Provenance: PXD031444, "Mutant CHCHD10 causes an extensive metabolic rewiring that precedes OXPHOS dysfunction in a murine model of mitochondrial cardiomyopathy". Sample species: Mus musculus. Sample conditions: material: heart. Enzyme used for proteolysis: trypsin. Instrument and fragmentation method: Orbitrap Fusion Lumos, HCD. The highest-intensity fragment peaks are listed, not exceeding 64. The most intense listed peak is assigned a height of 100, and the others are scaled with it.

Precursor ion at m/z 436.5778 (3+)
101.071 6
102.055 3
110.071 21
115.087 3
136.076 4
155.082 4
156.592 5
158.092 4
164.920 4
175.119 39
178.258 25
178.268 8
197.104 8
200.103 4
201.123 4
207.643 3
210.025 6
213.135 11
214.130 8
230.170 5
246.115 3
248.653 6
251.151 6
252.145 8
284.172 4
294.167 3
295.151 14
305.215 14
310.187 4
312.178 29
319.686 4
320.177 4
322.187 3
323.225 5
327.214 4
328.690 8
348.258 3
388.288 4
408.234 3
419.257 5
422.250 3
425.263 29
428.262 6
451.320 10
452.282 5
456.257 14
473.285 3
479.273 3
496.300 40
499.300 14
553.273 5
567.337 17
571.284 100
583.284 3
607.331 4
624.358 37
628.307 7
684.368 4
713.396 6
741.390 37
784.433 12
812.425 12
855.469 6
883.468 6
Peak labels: 175.119 [y(1)], 312.178 [y(2)], 156.592 [y(2)++], 425.263 [y(3)], 213.135 [y(3)++], 496.300 [y(4)], 248.653 [y(4)++], 567.337 [y(5)], 284.172 [y(5)++], 624.358 [y(6)], 214.130 [b(2)], 327.214 [b(3)], 456.257 [b(4)], 571.284 [b(5)], 684.368 [b(6)], 741.390 [b(7)], 812.425 [b(8)], 883.468 [b(9)], 158.092 [y(1)-NH3], 294.167 [y(2)-H2O], 295.151 [y(2)-NH3], 408.234 [y(3)-NH3], 479.273 [y(4)-NH3], 607.331 [y(6)-NH3], 197.104 [b(2)-NH3], 310.187 [b(3)-NH3], 553.273 [b(5)-H2O], 428.262 [a(4)], 713.396 [a(7)], 784.433 [a(8)], 855.469 [a(9)], 200.103 [int GAA], 251.151 [int LH], 322.187 [int ALH], 102.055 [Imm-E], 110.071 [Imm-H]
Best match: GRLEDLGAALHR
Estimated confidence: 99%
Calculated mass: 1306.7106 Da
Share of listed intensity explained: 75%
Backbone bonds with an ion: 10 of 11
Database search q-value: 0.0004